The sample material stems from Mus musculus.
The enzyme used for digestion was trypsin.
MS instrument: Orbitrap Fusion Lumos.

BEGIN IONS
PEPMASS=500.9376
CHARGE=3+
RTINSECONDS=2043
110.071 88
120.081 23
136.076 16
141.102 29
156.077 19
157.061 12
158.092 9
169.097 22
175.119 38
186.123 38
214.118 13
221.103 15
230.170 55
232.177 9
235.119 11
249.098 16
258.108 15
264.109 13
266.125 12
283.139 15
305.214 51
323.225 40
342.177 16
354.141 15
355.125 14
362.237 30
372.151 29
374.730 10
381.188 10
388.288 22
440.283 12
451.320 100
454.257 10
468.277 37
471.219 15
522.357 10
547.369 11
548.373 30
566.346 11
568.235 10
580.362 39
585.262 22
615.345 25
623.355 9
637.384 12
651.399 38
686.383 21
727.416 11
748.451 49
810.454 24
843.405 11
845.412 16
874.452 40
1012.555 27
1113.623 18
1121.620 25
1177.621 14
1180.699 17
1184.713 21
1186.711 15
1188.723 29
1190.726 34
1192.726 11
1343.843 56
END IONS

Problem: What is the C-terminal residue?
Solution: Lysine, symbol K.

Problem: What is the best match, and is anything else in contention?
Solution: NVQENPAPAEK(tmtpro)
Assignment confidence: secure
Also possible: none close

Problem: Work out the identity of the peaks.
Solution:
y1	451.320
intact tag	305.214
y4	748.451
y2	580.362
y3	651.399
a2	186.123
QEN internal	372.151
b5	585.262
b3	342.177
NPA internal	283.139
QEN-H2O internal	354.141
b4	471.219
b2	214.118
y4++	374.730
b5-NH3	568.235

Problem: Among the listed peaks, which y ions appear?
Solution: y1, y2, y3 and y4.

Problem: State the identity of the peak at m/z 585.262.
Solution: The peak at m/z 585.262 belongs to b5, i.e. the first 5 residues (NVQEN), charge 1+.

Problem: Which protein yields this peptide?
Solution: Zinc phosphodiesterase ELAC protein 2 (Elac2, Q80Y81), residues 462 to 472.